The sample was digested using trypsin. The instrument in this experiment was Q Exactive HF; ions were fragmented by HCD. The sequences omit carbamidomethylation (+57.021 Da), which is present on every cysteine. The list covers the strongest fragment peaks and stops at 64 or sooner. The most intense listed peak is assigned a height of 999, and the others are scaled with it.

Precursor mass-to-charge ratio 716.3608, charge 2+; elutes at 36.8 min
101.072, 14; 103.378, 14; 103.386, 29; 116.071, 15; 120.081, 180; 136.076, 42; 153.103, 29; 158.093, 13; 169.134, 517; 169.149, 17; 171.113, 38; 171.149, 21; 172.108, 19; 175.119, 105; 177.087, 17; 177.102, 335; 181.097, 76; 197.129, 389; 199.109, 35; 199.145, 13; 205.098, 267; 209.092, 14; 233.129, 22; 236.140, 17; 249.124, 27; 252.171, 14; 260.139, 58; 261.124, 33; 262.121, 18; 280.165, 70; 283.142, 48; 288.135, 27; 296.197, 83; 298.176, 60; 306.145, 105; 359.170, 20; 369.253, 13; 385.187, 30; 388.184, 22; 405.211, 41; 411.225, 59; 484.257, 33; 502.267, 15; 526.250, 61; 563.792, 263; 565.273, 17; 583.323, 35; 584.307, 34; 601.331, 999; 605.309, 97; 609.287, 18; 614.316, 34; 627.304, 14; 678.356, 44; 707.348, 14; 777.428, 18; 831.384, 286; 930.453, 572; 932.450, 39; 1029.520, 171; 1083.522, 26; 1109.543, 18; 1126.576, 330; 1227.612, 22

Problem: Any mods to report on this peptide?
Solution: No.

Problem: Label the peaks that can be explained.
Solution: y1 +R at 175.119, y3 +TE at 405.211, y8 at 930.453, y9 +V at 1029.520, y10 +P at 1126.576, y10²⁺ at 563.792, y11 +T at 1227.612, y11²⁺ at 614.316, b2 +GF at 205.098, b3 +T at 306.145, b5 +PV at 502.267, b6 +V at 601.331, b8 +DD at 831.384, y1-NH3 at 158.093, y3-NH3 at 388.184, y5-NH3 at 584.307, y10-NH3 at 1109.543, y11-H2O²⁺ at 605.309, b3-H2O at 288.135, b4-H2O at 385.187, b5-H2O at 484.257, b6-H2O at 583.323, a2 at 177.102, precursor-H2O²⁺ at 707.348, int. PV-CO at 169.134, int. TP-CO at 171.113, int. VV-CO at 171.149, int. TP-H2O at 181.097, int. PV at 197.129, int. TP at 199.109, int. VV at 199.145, int. FT at 249.124, int. TPV-H2O at 280.165, int. PVV at 296.197, int. TPV at 298.176, int. PVVD at 411.225, int. PVVDD at 526.250, F immonium at 120.081

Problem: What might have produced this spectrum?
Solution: GFTPVVDDPVTER (99%)